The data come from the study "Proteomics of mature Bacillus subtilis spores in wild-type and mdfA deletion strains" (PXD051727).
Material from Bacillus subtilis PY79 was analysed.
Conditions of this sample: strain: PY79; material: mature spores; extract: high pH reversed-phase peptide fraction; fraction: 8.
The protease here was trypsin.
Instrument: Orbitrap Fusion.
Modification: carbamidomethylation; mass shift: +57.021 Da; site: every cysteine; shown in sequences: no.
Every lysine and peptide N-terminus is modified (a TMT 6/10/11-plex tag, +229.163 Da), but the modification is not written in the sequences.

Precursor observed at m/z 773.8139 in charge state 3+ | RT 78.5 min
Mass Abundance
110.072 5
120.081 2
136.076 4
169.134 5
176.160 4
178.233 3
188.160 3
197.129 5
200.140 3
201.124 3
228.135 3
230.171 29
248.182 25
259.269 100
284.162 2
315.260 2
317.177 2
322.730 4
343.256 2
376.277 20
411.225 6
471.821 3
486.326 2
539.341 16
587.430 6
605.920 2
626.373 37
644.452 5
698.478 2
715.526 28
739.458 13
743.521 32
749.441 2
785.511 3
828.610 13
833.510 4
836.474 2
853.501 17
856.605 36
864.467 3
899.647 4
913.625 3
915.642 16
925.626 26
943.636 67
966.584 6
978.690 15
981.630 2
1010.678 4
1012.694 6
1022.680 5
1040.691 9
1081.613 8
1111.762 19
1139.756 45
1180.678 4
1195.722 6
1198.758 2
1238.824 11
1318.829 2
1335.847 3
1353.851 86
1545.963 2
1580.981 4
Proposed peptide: KGVLSPVVDINISYK
P(correct): 99%
Elemental formula: C99[13C]12H186N21[15N]3O28
Theoretical neutral mass: 2318.4182 Da
Precursor error: +0.7 ppm
Matched intensity: 74%
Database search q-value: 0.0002
Protein: Putative acyl-CoA thioesterase YneP (yneP, Q45061)
Residues: 51-65
Neutral mass: 2318.420 Da
Residues the ladder does not order: none
Marked peaks: 376.28 y1 +K, 539.34 y2 +Y, 626.37 y3 +S, 739.46 y4 +I, 853.50 y5 +N, 966.58 y6 +I, 1081.61 y7 +D, 1180.68 y8 +V, 587.43 b1 +K, 644.45 b2 +G, 322.73 b2(2+), 743.52 b3 +V, 856.61 b4 +L, 943.64 b5 +S, 1040.69 b6 +P, 1139.76 b7 +V, 1238.82 b8 +V, 1353.85 b9 +D, 1580.98 b11 +IN, 836.47 y5-17, 925.63 b5-18, 1022.68 b6-18, 1335.85 b9-18, 715.53 a3, 828.61 a4, 915.64 a5, 1012.69 a6, 1111.76 a7, 169.13 int(PV-28), 197.13 int(PV), 200.14 int(IN-28), 201.12 int(LS), 228.14 int(IN), 284.16 int(SPV), 411.23 int(PVVD), 136.08 immonium Y, 230.17 intact tag